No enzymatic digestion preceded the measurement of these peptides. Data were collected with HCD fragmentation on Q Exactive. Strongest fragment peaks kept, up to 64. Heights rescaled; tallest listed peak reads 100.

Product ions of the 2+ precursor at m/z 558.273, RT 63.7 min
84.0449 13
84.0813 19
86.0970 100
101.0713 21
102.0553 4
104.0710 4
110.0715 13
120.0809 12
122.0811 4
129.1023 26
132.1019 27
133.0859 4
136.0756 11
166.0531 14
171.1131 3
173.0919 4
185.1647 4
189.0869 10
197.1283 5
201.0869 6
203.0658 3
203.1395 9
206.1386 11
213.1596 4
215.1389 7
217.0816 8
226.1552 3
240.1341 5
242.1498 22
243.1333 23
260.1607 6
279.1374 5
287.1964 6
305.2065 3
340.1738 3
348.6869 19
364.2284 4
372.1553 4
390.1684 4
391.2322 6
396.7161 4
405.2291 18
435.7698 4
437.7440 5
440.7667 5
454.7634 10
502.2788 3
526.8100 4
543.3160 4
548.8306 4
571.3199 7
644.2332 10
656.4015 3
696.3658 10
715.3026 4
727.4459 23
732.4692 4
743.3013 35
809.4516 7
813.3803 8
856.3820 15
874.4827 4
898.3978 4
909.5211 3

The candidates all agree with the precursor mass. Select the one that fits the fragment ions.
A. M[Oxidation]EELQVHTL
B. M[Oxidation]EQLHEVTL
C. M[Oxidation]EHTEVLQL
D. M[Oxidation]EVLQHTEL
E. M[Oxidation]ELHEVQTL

C
Count the b and y ions that match: 1 for A, 1 for B, 6 for C, 1 for D and 2 for E.

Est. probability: 99%
Matched peaks: 132.1019 [y1], 260.1607 [y2], 644.2332 [b5], 743.3013 [b6], 372.1553 [b6²⁺], 856.3820 [b7], 242.1498 [y2-H2O], 243.1333 [y2-NH3], 715.3026 [a6], 84.0449 [E-H2O immonium], 86.0970 [L/I immonium], 101.0713 [Q immonium], 102.0553 [E immonium], 110.0715 [H immonium]